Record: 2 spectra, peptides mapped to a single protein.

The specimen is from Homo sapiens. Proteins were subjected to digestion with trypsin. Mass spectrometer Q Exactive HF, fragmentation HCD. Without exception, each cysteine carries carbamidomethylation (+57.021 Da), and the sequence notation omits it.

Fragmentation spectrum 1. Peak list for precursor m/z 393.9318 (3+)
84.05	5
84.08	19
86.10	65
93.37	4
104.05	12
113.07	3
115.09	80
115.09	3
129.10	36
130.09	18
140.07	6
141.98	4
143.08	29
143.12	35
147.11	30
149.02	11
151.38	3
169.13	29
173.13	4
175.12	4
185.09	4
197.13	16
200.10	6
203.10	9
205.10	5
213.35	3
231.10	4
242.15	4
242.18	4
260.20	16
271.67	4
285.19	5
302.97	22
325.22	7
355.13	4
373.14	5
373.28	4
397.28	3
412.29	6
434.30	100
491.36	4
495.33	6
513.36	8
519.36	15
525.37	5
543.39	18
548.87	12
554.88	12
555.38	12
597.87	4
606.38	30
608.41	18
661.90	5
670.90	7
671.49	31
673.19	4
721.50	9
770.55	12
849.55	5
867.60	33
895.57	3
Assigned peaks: y1 +K at 147.11; y2 +L at 260.20; y3 +I at 373.28; y5 +GI at 543.39; y6 +K at 671.49; y7 +V at 770.55; y8 +P at 867.60; y8 2+ at 434.30; y10 2+ +GL at 519.36; y11 2+ +A at 554.88; b2 +AA at 143.08; b3 +G at 200.10; y1-H2O at 129.10; y1-NH3 at 130.09; y2-H2O at 242.18; a2 at 115.09; int PV-CO at 169.13; int PV at 197.13; int AGL at 242.15; int VKG at 285.19; int PVK at 325.22; int GIIL at 397.28; int KGII at 412.29; int PVKGI at 495.33; int PVKGII at 608.41; immonium K-NH3 at 84.08; immonium L/I at 86.10; y11 2+ isotope at 555.38
Interpretation: AAGLPVKGIILK
Probability correct: 99%
Close rivals: n/a

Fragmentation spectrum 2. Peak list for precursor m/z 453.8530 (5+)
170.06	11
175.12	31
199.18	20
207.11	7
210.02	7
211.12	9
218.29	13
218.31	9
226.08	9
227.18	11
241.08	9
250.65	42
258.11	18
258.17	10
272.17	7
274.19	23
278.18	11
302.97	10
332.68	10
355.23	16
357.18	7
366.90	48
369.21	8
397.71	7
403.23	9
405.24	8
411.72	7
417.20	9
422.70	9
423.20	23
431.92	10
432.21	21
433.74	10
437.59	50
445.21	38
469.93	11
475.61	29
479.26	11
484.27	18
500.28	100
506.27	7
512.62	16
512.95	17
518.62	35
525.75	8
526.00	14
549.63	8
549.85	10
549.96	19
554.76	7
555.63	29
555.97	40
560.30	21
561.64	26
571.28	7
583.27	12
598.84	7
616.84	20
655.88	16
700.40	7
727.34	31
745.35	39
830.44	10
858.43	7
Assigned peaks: y1 +R at 175.12; y4 2+ +IAR at 258.17; y9 2+ at 549.85; y9 3+ at 366.90; y10 3+ +D at 405.24; y11 2+ +P at 655.88; y11 3+ at 437.59; y12 3+ +N at 475.61; y13 3+ +E at 518.62; y14 3+ +E at 561.64; b2 +II at 227.18; b3 +Q at 355.23; b4 +E at 484.27; y10-NH3 2+ at 598.84; a2 at 199.18; int QEV at 357.18
Interpretation: IIQEVEENPDLRKGEIARR
Probability correct: 99%
Close rivals: n/a

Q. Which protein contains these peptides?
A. Major centromere autoantigen B (CENPB, P07199).

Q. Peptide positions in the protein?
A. IIQEVEENPDLRKGEIARR (16-34), AAGLPVKGIILK (90-101).

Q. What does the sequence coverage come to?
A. They account for 31 of the protein's 599 residues (5%).